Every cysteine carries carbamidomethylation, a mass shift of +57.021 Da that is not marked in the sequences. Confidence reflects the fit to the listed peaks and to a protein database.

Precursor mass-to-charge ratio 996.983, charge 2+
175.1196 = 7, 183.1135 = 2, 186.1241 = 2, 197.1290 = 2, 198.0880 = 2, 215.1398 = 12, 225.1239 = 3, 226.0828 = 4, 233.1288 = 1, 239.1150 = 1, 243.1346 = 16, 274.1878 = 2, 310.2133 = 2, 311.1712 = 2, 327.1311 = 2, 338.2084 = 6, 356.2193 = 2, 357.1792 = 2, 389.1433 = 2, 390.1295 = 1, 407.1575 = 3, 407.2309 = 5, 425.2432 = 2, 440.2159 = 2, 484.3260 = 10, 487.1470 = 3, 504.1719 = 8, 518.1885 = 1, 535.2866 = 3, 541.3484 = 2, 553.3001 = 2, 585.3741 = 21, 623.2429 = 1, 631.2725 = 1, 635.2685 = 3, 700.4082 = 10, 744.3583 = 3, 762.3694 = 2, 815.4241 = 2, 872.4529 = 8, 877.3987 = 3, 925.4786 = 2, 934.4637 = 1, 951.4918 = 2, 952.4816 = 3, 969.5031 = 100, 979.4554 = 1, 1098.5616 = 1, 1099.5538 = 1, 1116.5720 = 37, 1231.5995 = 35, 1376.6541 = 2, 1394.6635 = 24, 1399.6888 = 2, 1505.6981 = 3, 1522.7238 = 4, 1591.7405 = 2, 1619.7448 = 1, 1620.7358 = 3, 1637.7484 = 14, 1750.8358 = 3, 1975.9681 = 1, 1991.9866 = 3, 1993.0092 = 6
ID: ELLS(+27.99)QYDFPGDDTPIVR, probability 90%
Mods: formylation on S4
Formula: C89H133N21O31
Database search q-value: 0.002
Annotation:
175.1196 → y(1)
215.1398 → a(2)
225.1239 → b(2)-H2O
243.1346 → b(2)
274.1878 → y(2)
310.2133 → int. PIV
338.2084 → b(3)-H2O
356.2193 → b(3)
357.1792 → int. LS(+27.99)Q
407.1575 → int. S(+27.99)QY
484.3260 → y(4)
585.3741 → y(5)
700.4082 → y(6)
744.3583 → b(6)-H2O
762.3694 → b(6)
815.4241 → y(7)
872.4529 → y(8)
877.3987 → b(7)
951.4918 → y(9)-H2O
952.4816 → y(9)-NH3
969.5031 → y(9)
1098.5616 → y(10)-H2O
1099.5538 → y(10)-NH3
1116.5720 → y(10)
1231.5995 → y(11)
1376.6541 → y(12)-H2O
1394.6635 → y(12)
1505.6981 → y(13)-NH3
1522.7238 → y(13)
1619.7448 → y(14)-H2O
1620.7358 → y(14)-NH3
1637.7484 → y(14)
1750.8358 → y(15)

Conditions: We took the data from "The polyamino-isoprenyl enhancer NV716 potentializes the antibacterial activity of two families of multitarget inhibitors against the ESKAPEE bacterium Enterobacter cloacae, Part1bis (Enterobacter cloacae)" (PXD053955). Derived from Enterobacter cloacae. The digestion used trypsin. Note that the instrument was Q Exactive Plus. Where isotope peaks gave a fragment's charge, it was converted to its singly charged m/z.